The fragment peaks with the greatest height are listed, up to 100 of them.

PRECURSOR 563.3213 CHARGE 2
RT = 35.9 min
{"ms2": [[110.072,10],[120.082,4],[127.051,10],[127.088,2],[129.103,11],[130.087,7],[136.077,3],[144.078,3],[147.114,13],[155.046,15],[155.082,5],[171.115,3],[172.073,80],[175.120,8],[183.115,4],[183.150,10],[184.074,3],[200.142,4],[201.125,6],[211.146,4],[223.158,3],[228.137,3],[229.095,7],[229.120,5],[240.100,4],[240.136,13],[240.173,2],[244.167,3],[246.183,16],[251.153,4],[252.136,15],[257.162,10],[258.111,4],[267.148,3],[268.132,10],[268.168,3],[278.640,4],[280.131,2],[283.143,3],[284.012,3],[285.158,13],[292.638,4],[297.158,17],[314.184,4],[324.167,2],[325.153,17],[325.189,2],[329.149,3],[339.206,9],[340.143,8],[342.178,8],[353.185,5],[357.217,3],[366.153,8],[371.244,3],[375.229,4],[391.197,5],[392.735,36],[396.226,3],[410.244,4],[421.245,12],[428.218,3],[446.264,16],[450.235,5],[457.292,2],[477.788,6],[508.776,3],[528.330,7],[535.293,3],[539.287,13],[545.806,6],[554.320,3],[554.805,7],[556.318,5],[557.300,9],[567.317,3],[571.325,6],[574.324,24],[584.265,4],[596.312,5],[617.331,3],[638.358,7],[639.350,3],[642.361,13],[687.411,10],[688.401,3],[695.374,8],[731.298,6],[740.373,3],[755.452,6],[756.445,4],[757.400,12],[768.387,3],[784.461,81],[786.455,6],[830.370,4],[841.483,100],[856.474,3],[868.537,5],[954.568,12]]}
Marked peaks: 127.088 internal-GP-CO; 129.103 y1-H2O; 130.087 y1-NH3; 144.078 a2; 147.114 y1; 155.046 b2-NH3; 155.082 internal-GP; 171.115 internal-LG; 172.073 b2; 183.150 internal-PI-CO; 200.142 internal-NL-CO; 201.125 internal-EV-CO; 211.146 internal-PI; 228.137 internal-NL; 229.120 internal-EV; 246.183 y2; 257.162 a3; 267.148 b3-H2O; 268.132 b3-NH3; 268.168 internal-LGP; 285.158 b3; 314.184 a4; 324.167 b4-H2O; 325.153 b4-NH3; 329.149 internal-QAE; 339.206 internal-PIQ; 342.178 b4; 357.217 y3-H2O; 375.229 y3; 392.735 y7^2; 396.226 internal-GPIQ; 410.244 internal-PIQA; 421.245 y8^2; 428.218 internal-QAEV; 446.264 y4; 477.788 y9^2; 535.293 b6-NH3; 539.287 internal-PIQAE; 554.320 parent-H2O^2; 554.805 parent-NH3^2; 556.318 y5-H2O; 557.300 y5-NH3; 574.324 y5; 638.358 internal-PIQAEV; 687.411 y6; 784.461 y7; 841.483 y8; 954.568 y9
Peptide: GNLGPIQAEVK (firm, 99%)
PTMs: none | Calculated mass: 1124.6190 Da | Matched intensity: 69% | Protein match: BTB/POZ domain-containing protein KCTD3 (KCTD3, Q9Y597) | Protein's organism: Homo sapiens | Measured neutral mass: 1124.628 Da

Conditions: The sample was prepared from Homo sapiens. The method of fragmentation was HCD.